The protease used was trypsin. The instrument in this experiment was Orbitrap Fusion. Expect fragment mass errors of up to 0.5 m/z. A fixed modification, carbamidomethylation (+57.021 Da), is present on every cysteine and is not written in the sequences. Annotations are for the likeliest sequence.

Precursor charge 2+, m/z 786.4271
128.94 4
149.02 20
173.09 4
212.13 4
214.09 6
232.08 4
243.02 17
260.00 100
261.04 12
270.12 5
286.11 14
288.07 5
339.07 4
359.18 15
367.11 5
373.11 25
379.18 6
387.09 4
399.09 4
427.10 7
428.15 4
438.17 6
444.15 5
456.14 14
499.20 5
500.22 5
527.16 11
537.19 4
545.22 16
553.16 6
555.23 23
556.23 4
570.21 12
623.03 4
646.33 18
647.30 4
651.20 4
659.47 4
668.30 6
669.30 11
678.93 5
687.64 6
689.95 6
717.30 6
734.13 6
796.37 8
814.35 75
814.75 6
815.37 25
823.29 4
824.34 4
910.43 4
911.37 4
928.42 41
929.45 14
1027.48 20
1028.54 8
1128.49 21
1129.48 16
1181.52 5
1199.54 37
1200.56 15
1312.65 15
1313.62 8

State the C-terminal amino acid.
Lysine [K].

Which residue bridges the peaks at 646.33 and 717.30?
The gap amounts to 70.97; the matching residue is alanine (A) at residue mass 71.04.

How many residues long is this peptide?
Number of residues: 15.

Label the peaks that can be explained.
359.18 y3+ | 646.33 y6+ | 717.30 y7+ | 814.35 y8+ | 928.42 y9+ | 1128.49 y11+ | 1199.54 y12+ | 1312.65 y13+ | 260.00 b2+ | 373.11 b3+ | 444.15 b4+ | 128.94 y1-H2O+ | 796.37 y8-H2O+ | 910.43 y9-H2O+ | 911.37 y9-NH3+ | 1181.52 y12-H2O+ | 243.02 b2-NH3+ | 427.10 b4-NH3+ | 527.16 b5-H2O+ | 232.08 a2+ | 545.22 b5+ or y5+ | 1027.48 y10+ or b10+ | 647.30 y6+ iso1 | 929.45 y9+ iso1 | 1129.48 y11+ iso1 | 1200.56 y12+ iso1 | 1313.62 y13+ iso1

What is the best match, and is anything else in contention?
MQIATVNPATGEVLK (prob. 99%)

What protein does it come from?
Aldehyde dehydrogenase (Tery_1926, Q113Z3), residues 1 to 15.